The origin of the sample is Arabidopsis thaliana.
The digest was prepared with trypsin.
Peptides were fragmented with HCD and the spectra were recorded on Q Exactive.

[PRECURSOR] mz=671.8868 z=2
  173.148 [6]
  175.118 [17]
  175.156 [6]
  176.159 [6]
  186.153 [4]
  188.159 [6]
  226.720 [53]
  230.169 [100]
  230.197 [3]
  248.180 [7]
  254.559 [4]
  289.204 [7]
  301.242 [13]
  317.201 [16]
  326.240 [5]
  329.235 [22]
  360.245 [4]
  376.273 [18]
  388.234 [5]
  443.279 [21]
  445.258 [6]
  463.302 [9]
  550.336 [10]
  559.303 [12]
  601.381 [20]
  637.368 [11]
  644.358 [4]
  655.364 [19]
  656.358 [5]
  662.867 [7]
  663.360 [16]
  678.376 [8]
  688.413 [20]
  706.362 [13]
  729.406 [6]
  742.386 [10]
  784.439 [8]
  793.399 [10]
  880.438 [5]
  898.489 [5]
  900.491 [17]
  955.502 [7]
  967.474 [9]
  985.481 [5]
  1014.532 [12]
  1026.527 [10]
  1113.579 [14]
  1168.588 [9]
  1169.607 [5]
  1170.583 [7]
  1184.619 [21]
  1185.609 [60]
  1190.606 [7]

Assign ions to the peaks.
376.27 = y1 +K[TMT6plex]; 601.38 = y3 +PQ; 688.41 = y4 +S; 900.49 = y6 +PD; 1014.53 = y7 +N; 329.24 = b1 +[TMT6plex]-V; 443.28 = b2 +N; 742.39 = b5 +PDS; 301.24 = a1; 230.17 = intact tag

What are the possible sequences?
[TMT6plex]-VNPDSPQK[TMT6plex], 99%

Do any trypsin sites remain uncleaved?
No missed sites.

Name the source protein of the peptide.
5-formyltetrahydrofolate cyclo-ligase-like protein COG0212 (COG0212, Q9SRE0), residues 146 to 153 (other genes whose proteins hold it: 1).

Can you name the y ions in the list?
y1, y3, y4, y6 and y7.